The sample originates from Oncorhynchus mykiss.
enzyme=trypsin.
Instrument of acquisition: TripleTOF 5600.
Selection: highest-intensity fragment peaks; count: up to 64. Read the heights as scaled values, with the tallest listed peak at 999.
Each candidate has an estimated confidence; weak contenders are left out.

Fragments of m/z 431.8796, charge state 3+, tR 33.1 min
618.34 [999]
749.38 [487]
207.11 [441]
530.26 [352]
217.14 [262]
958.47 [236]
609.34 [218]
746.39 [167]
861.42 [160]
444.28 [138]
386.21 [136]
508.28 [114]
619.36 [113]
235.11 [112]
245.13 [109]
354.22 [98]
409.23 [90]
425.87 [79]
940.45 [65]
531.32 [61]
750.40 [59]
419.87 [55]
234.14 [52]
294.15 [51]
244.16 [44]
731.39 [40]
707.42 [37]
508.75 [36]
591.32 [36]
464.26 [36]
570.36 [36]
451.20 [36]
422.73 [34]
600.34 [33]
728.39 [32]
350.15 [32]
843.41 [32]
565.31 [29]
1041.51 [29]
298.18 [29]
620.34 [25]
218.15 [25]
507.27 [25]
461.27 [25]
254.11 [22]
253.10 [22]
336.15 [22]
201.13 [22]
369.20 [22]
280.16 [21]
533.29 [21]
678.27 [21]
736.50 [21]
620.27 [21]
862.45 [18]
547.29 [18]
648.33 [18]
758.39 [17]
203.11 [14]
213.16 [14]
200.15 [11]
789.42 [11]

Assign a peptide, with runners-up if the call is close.
SFTPDHTVYAR
Confidence in the match: 99%

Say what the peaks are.
a2	207.11
b2	235.11
b3	336.15
y3	409.23
p-H2O+++	425.87
y4	508.28
y9++	530.26
y5-H2O	591.32
y5	609.34
y6-H2O	728.39
y6	746.39
y7-H2O	843.41
y7	861.42
y8-H2O	940.45
y8	958.47
y9-H2O	1041.51

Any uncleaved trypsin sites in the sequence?
No missed cleavages.